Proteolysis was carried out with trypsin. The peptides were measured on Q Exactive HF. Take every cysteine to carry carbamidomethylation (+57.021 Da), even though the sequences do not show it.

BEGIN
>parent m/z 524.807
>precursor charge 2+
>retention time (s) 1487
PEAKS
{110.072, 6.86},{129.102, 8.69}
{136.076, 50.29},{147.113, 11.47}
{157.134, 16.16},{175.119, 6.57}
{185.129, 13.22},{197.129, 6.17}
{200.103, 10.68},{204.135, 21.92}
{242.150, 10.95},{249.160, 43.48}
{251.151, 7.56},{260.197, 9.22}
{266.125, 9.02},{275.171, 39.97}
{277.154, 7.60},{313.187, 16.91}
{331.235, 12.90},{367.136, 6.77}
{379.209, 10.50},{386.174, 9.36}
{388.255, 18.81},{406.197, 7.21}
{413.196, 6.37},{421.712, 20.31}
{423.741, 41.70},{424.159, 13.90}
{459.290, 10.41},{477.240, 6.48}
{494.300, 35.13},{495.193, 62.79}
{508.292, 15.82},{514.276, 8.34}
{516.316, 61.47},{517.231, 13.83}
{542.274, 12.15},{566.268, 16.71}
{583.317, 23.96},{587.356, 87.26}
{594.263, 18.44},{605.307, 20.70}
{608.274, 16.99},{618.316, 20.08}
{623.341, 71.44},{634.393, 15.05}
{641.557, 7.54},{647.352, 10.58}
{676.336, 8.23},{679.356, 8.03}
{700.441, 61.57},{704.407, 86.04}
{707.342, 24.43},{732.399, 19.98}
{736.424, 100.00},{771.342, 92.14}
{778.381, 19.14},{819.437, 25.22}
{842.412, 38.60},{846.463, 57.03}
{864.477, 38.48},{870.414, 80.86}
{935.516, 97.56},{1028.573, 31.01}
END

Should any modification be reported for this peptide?
Modifications to report: none.

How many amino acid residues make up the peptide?
9 amino acid residues.

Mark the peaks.
147.113 [y1 +K] | 260.197 [y2 +L] | 331.235 [y3 +A] | 494.300 [y4 +Y] | 623.341 [y5 +E] | 736.424 [y6 +I] | 864.477 [y7 +Q] | 935.516 [y8 +A] | 185.129 [b2 +LA] | 313.187 [b3 +Q] | 129.102 [y1-H2O] | 423.741 [y7-H2O 2+] | 157.134 [a2] | 406.197 [internal IEY] | 136.076 [Imm-Y]

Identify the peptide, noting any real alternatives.
LAQIEYALK - 0.99